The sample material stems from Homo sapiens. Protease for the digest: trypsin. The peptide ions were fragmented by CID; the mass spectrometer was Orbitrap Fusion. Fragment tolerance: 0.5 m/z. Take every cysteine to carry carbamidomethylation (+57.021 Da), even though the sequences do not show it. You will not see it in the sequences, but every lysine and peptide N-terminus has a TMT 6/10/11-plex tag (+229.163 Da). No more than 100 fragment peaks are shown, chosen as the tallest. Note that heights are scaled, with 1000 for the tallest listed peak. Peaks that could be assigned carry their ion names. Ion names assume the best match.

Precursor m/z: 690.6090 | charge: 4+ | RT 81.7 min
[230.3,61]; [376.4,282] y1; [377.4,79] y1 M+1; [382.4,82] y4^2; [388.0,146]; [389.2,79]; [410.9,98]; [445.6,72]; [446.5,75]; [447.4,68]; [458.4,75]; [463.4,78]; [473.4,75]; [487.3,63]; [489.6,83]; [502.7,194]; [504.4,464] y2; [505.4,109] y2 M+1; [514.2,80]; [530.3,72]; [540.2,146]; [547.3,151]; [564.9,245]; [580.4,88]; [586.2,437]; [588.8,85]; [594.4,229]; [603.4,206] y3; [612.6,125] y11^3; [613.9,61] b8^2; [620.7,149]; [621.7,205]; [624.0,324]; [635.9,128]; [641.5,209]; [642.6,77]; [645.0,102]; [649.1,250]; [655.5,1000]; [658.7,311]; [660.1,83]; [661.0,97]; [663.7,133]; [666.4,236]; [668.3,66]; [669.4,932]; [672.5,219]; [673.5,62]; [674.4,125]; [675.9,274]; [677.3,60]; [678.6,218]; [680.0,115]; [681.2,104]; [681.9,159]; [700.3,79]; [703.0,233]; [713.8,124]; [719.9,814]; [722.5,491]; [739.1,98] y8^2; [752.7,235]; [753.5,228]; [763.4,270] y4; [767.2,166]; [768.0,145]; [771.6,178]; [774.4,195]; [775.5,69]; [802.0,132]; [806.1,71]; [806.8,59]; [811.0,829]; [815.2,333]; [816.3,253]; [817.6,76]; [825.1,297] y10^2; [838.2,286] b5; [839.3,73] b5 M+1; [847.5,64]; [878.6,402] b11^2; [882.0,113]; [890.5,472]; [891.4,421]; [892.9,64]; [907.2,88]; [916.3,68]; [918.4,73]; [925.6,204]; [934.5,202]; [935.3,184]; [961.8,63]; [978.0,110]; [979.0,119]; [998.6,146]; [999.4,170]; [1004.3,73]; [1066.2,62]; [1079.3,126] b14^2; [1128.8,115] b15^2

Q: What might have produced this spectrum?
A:
#1 CM[+15.9949]TTVSWDGDKLQCVQK | 99%

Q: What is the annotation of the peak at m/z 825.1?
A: m/z 825.1 is due to y10^2, that is, the last 10 residues (DGDKLQCVQK), charge 2+.

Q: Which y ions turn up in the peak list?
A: y1, y2, y3, y4, y8, y10 and y11.

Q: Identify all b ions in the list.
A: b5, b8, b11, b14 and b15.